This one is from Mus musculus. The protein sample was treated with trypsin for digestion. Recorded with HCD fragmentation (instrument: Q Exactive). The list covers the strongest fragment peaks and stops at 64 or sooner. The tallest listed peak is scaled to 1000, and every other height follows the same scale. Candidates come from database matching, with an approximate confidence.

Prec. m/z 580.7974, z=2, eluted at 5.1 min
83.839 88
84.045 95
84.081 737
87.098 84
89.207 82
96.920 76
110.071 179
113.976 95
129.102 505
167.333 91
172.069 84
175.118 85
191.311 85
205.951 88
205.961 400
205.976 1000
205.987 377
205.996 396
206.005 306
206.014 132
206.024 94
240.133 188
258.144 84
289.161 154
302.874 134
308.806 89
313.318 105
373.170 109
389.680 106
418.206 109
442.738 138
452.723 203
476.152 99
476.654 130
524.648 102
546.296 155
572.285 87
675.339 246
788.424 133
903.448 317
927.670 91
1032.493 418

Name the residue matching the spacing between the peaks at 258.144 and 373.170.
The match is aspartate (D): gap 115.026, residue mass 115.027.

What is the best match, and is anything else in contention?
KEDIEKENR
Posterior probability: 99%

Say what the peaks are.
mz,ion
175.118,y1
289.161,y2
418.206,y3
546.296,y4
675.339,y5
788.424,y6
903.448,y7
1032.493,y8
258.144,b2
373.170,b3
240.133,b2-H2O
572.285,parent-NH3 2+
84.045,immonium E-H2O
84.081,immonium K-NH3

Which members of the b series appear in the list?
b2 and b3.